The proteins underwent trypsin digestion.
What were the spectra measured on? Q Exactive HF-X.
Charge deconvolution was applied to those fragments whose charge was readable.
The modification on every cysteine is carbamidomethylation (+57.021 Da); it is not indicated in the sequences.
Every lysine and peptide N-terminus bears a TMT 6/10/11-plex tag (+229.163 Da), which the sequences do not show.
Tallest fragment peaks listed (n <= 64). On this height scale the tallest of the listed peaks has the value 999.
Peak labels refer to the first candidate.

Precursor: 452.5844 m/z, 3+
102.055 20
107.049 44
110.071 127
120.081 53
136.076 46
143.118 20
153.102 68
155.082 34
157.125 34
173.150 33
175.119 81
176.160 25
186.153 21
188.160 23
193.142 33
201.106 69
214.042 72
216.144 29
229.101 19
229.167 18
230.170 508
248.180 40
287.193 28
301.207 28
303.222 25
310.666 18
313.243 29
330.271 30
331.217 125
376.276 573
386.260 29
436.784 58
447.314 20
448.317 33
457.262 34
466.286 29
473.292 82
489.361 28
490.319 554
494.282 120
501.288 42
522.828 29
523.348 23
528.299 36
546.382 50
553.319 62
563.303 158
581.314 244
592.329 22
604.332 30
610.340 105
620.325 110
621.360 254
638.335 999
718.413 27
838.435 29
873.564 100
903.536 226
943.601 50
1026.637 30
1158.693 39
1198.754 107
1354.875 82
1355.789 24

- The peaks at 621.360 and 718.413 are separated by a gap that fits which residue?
  The difference is 97.053, which corresponds to proline (P), residue mass 97.053.

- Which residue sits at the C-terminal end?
  Lysine, K.

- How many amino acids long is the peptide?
  8 residues.

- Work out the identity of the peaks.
  m/z 136.08: imm(Y)
m/z 155.08: internal GP
m/z 201.11: internal PM-CO
m/z 229.10: internal PM
m/z 230.17: whole tag
m/z 303.22: a1
m/z 331.22: b1
m/z 376.28: y1
m/z 466.29: a2
m/z 473.29: y2-NH3
m/z 490.32: y2
m/z 494.28: b2
m/z 553.32: a3
m/z 563.30: b3-H2O
m/z 581.31: b3
m/z 604.33: y3-NH3
m/z 610.34: a4
m/z 620.33: b4-H2O
m/z 621.36: y3
m/z 638.34: b4
m/z 718.41: y4

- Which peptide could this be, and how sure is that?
  TYSGPMNK 99%

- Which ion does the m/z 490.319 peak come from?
  mz=490.319; ion=y2; description=the last 2 residues (NK), charge 1+

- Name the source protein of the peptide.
  Protein POF1B (POF1B, Q8WVV4), residues 54 to 61.

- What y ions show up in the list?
  y1, y2, y3 and y4.

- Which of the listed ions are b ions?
  b1, b2, b3 and b4.